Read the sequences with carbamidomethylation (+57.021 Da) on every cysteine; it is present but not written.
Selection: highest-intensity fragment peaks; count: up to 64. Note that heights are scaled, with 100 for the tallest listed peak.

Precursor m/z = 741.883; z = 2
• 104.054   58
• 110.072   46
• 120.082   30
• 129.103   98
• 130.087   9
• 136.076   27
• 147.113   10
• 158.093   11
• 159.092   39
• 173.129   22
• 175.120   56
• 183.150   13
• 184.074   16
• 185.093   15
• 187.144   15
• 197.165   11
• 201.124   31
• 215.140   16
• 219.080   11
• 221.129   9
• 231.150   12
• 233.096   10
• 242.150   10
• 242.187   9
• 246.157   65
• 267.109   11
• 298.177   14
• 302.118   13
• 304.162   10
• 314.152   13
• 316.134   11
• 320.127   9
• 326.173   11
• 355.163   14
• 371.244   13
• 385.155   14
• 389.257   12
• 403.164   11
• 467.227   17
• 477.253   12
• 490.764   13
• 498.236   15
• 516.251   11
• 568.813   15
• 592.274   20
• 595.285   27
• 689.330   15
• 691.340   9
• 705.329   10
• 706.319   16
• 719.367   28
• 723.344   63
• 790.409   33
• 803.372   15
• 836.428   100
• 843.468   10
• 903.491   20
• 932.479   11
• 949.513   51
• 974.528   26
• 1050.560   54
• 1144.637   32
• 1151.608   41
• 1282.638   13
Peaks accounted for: 175.120 y1 | 304.162 y2 | 467.227 y3 | 595.285 y4 | 723.344 y5 | 836.428 y6 | 949.513 y7 | 1050.560 y8 | 1151.608 y9 | 1282.638 y10 | 201.124 b2 | 158.093 y1-NH3 | 705.329 y5-H2O | 706.319 y5-NH3 | 932.479 y7-NH3 | 314.152 b3-H2O | 516.251 b5-H2O | 173.129 a2 | 187.144 internal TL-CO | 215.140 internal TL | 219.080 internal SM | 233.096 internal MT | 242.150 internal LQ | 302.118 internal SMT-H2O | 320.127 internal SMT | 104.054 M immonium | 136.076 Y immonium
Putative IDs:
1. LSMTTLLQQYER (confidence 0.99)
Modified residues: none
Formula: C64H107N17O21S
Theoretical neutral mass: 1481.7548 Da
Intensity explained: 49%
From protein: Trehalose phosphate synthase (NCU00793, Q7SFT8)
Residues: 633-644
Protein's organism: Neurospora crassa
Precursor neutral mass: 1481.751 Da
Order not fixed by the main ion series: L1-S2

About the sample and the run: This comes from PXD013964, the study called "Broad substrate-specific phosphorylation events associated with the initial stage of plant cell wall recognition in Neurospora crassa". Taxon: Neurospora crassa. Peptides were generated by digestion with trypsin. Note that the instrument was Q Exactive.